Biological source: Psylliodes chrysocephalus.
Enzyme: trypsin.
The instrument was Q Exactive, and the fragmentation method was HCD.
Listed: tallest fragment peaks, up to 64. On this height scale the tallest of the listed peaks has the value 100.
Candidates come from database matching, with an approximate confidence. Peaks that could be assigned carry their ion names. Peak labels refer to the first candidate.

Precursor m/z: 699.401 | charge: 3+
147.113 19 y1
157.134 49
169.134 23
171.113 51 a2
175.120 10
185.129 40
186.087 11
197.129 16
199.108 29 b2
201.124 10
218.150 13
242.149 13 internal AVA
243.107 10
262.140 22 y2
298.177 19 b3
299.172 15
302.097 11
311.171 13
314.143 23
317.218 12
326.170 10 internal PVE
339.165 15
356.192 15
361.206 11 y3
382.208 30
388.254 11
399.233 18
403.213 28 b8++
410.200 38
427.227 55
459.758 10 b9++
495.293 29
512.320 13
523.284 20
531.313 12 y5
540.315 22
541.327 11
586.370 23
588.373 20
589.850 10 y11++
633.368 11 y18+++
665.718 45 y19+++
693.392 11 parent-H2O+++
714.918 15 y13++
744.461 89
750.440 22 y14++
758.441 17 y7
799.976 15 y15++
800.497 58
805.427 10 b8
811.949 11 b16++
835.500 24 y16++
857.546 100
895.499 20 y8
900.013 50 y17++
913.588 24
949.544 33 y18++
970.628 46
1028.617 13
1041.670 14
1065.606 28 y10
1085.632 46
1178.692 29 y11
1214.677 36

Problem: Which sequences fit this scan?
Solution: TPVEAVAHILGIHNLGLVDK (99%)
Probably mixed in: ALEGDLTLNAILR, charge 2, m/z 699.90; its peaks: y1 175.12; b2 185.13; y5 586.37; y7 800.50; y8 913.59; y9 1028.62; y10 1085.63; y11 1214.68